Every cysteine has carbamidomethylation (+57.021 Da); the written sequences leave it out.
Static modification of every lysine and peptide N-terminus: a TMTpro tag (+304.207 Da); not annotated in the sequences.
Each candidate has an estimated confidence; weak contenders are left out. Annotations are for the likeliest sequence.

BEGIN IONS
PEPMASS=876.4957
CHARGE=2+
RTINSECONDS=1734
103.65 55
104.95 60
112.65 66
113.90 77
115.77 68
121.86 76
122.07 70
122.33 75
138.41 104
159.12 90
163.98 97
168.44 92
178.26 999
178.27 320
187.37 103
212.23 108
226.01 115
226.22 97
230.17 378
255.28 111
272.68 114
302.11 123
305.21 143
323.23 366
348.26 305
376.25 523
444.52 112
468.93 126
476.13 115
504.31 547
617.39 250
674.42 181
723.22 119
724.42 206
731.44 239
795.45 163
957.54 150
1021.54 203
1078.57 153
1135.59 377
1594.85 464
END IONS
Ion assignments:
* 724.42 = y4
* 795.45 = y5 +A
* 1021.54 = y7 +PE
* 1078.57 = y8 +G
* 1135.59 = y9 +G
* 376.25 = b1 +A
* 504.31 = b2 +Q
* 617.39 = b3 +I
* 674.42 = b4 +G
* 731.44 = b5 +G
* 957.54 = b7 +PE
* 348.26 = a1
* 305.21 = whole tag
Proposed peptide: AQIGGPEAGKSE [high, 99%]
Formula: C63[13C]14H128N16[15N]4O25; Theoretical neutral mass: 1750.9711 Da; Error: +3.3 ppm; Cleavages seen: 7 of 11; Neutral mass: 1750.977 Da; Cleavage: one end was not made by the enzyme; Residues the ladder does not order: P6-E7, G9-E12

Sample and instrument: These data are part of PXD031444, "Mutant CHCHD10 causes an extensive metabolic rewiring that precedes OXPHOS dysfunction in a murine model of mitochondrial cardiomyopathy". The material is from Mus musculus. The proteins had been digested by trypsin. Mass spectrometer Orbitrap Fusion Lumos, fragmentation HCD.